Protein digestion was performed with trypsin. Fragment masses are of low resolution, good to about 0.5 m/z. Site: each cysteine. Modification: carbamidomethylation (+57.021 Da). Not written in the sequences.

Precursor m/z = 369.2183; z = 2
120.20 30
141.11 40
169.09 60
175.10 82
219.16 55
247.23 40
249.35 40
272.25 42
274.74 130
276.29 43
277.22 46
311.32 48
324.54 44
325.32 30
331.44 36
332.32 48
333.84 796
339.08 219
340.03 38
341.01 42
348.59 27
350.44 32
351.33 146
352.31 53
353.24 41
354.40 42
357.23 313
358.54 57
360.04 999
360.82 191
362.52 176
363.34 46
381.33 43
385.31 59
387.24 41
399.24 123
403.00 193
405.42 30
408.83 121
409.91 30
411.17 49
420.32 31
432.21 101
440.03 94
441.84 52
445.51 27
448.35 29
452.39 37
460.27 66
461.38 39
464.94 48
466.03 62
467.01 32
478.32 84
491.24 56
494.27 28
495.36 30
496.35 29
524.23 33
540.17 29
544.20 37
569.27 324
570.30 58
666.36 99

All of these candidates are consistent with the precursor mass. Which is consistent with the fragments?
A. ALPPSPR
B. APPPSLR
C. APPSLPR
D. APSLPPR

The peptide is APPSLPR (C). Totals of matched b and y ions: 6 for A, 6 for B, 9 for C and 7 for D.

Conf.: fairly high, 90%
Labelled peaks:
175.10,y1+
272.25,y2+
385.31,y3+
569.27,y5+
666.36,y6+
333.84,y6++
169.09,b2+
141.11,a2+
360.04,p-H2O++
570.30,y5+ isotope